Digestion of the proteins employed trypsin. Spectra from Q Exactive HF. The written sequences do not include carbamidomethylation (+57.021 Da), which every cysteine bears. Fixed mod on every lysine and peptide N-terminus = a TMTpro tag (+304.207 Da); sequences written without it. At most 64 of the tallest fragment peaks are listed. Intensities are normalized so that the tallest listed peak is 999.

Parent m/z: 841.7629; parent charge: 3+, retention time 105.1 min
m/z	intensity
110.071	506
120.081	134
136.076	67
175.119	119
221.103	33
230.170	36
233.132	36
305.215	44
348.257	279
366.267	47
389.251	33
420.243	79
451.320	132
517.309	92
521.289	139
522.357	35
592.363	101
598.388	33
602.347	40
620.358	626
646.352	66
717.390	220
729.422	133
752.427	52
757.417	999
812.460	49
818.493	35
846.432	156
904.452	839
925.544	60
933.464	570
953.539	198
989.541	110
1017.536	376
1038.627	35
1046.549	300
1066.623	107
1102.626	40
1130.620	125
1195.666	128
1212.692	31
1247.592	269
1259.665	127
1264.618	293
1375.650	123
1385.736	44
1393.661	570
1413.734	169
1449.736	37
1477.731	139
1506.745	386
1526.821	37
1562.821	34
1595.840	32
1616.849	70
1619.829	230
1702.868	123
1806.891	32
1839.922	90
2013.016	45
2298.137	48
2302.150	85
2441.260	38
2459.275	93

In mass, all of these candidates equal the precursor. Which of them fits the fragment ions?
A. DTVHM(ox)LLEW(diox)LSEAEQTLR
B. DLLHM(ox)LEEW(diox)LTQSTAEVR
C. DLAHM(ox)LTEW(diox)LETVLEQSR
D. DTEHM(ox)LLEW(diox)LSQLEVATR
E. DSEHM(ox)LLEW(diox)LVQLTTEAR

A - DTVHM(ox)LLEW(diox)LSEAEQTLR. Tally of matched b and y ions: 22 for A, 2 for B, 3 for C, 3 for D and 2 for E.

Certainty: 90%
Ions assigned: {"y1": 175.12, "y3": 389.25, "y4": 517.31, "y5": 646.35, "y6": 717.39, "y7": 846.43, "y8": 933.46, "y9": 1046.55, "y10": 1264.62, "y11": 1393.66, "y12": 1506.75, "y13": 1619.83, "b1": 420.24, "b2": 521.29, "b3": 620.36, "b4": 757.42, "b5": 904.45, "b6": 1017.54, "b7": 1130.62, "b8": 1259.67, "b9": 1477.73, "b12": 1806.89, "y10-NH3": 1247.59, "y11-H2O": 1375.65, "y14-CH4SO": 1702.87, "y15-CH4SO": 1839.92, "b3-H2O": 602.35, "b6-CH4SO": 953.54, "b7-CH4SO": 1066.62, "b8-CH4SO": 1195.67, "b9-CH4SO": 1413.73, "b10-CH4SO": 1526.82, "a3": 592.36, "a4": 729.42, "a6": 989.54, "a7": 1102.63, "a9": 1449.74, "immonium H": 110.07, "whole tag": 305.22}